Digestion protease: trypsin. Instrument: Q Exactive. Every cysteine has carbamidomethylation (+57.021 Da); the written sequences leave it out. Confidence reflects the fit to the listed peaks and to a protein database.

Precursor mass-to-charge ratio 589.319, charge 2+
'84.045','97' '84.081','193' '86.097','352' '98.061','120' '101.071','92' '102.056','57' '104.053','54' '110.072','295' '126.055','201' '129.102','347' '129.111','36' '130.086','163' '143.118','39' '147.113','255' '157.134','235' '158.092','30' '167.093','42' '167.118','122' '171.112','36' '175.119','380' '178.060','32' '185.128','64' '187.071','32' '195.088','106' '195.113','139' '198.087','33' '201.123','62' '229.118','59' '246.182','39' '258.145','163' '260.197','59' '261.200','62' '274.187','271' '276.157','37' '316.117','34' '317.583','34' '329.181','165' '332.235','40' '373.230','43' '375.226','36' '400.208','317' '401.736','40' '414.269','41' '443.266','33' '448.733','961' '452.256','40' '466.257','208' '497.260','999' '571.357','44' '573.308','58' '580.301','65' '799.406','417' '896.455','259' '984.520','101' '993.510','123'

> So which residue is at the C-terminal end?
Arginine, i.e. R.

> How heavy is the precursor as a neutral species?
1176.623 Da, where the mass equals 2 times (m/z − 1.00728).

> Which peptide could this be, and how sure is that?
- ALPPPEQAQAR [0.99]

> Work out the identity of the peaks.
y1	175.119
y5	573.308
y7	799.406
y7^2+	400.208
y8	896.455
y8^2+	448.733
y9	993.510
y9^2+	497.260
b2	185.128
y1-NH3	158.092
b2-H2O	167.118
a2	157.134
internal PP	195.113
imm(E-H2O)	84.045
imm(L/I)	86.097
imm(Q)	101.071
imm(E)	102.056